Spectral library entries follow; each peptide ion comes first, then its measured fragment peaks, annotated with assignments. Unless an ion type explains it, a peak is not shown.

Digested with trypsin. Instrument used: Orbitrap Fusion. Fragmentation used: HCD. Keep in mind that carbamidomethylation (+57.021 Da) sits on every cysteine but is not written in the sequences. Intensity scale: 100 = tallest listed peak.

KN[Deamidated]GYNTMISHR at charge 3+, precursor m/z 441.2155
(136.076 39) imm. Y
(156.592 4) y2 2+
(158.092 5) y1-NH3
(173.128 23) int IS-CO
(175.119 42) y1
(183.113 3) int IS-H2O
(200.108 4) y3 2+
(201.123 8) int IS
(225.098 10) int SH
(226.118 5) b2-H2O
(244.129 5) b2
(256.651 4) y4 2+
(295.151 6) y2-NH3
(312.178 13) y2
(382.183 8) y3-NH3
(399.210 86) y3
(447.188 4) b4-NH3
(464.214 13) b4
(495.268 5) y4-NH3
(512.294 100) y4
(561.230 12) b5-NH3
(578.257 12) b5
(643.335 31) y5
(661.294 9) b6-H2O
(662.284 7) b6-NH3
(679.302 26) b6
(744.382 9) y6
(793.322 3) b7-NH3
(810.344 8) b7
(858.424 4) y7
Confidence: 98%

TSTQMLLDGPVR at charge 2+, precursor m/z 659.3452
(161.092 15) a2
(171.076 10) b2-H2O
(175.119 24) y1
(189.087 15) b2
(199.180 61) int LL-CO
(212.103 11) int TQ-H2O
(227.175 17) int LL
(230.113 27) int TQ
(272.124 10) b3-H2O
(343.143 6) int TQM-H2O
(361.154 7) int TQM
(371.240 6) y3
(400.182 5) b4-H2O
(418.193 5) b4
(428.261 100) y4
(505.776 6) y9-H2O 2+
(543.288 33) y5
(549.234 6) b5
(656.372 48) y6
(769.455 54) y7
(900.496 58) y8
(1011.529 8) y9-NH3
(1028.553 17) y9
(1129.600 10) y10
Confidence: 99%

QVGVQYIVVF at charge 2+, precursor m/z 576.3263
(120.080 100) imm. F
(136.075 53) imm. Y
(166.086 72) y1
(171.149 15) int VV-CO
(199.144 13) int VV
(200.139 8) a2
(228.134 14) b2
(265.154 55) y2
(285.155 12) b3
(367.197 11) b4-NH3
(384.224 17) b4
(405.212 10) int QYI
(448.218 11) int GVQY
(495.256 11) b5-NH3
(512.281 17) b5
(657.336 12) b6-H2O
(658.320 24) b6-NH3
(675.345 58) b6
(760.436 10) a7
(770.418 12) b7-H2O
(788.428 37) b7
(887.497 18) b8
Confidence: 99%

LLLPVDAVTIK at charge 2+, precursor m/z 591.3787
(129.102 34) y1-H2O
(130.086 31) y1-NH3
(147.112 52) y1
(199.180 75) a2
(227.175 95) b2
(260.196 35) y2
(312.155 49) int PVD
(340.259 9) b3
(421.752 52) y8 2+
(478.294 19) y9 2+
(646.375 15) y6
(745.443 12) y7
(842.496 100) y8
(955.579 24) y9
Confidence: 99%